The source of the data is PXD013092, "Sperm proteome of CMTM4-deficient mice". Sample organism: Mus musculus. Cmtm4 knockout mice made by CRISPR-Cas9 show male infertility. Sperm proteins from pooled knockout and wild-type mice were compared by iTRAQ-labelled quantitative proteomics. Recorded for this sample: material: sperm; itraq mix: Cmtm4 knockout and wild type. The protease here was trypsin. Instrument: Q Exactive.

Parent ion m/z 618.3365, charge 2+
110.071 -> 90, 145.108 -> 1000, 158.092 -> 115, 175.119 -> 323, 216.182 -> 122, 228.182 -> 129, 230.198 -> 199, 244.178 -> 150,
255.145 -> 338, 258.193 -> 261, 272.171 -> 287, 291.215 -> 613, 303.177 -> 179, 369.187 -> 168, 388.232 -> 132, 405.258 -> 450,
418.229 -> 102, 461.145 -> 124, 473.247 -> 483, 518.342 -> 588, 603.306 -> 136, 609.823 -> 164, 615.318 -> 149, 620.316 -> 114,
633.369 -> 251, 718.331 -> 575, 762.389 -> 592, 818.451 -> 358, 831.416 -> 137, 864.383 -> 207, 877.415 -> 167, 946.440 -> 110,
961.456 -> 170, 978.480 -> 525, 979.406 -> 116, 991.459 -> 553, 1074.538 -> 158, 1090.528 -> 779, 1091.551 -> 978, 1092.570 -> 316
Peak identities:
y1 +K[iTRAQ4plex] 291.215
y2 +N 405.258
y3 +L 518.342
y4 +D 633.369
y6 +GQ 818.451
y7 +C[Carbamidomethyl] 978.480
b1 +[iTRAQ4plex]-L 258.193
b2 +C[Carbamidomethyl] 418.229
b4 +GQ 603.306
b5 +D 718.331
b6 +L 831.416
y2-NH3 388.232
y7-NH3 961.456
a1 230.198
precursor-NH3++ 609.823
int(C[Carbamidomethyl]GQD) 461.145
whole tag 145.108
Top candidate: [iTRAQ4plex]-LC[Carbamidomethyl]GQDLNK[iTRAQ4plex]
Certainty: 0.99
Mods: an iTRAQ 4-plex tag on the N-terminus, carbamidomethylation on C2 and an iTRAQ 4-plex tag on K8; Calculated mass: 1234.6583 Da; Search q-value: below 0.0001; Protein: UDP-N-acetylglucosamine--dolichyl-phosphate N-acetylglucosaminephosphotransferase (Dpagt1, P42867); Residues the ladder does not order: G3-Q4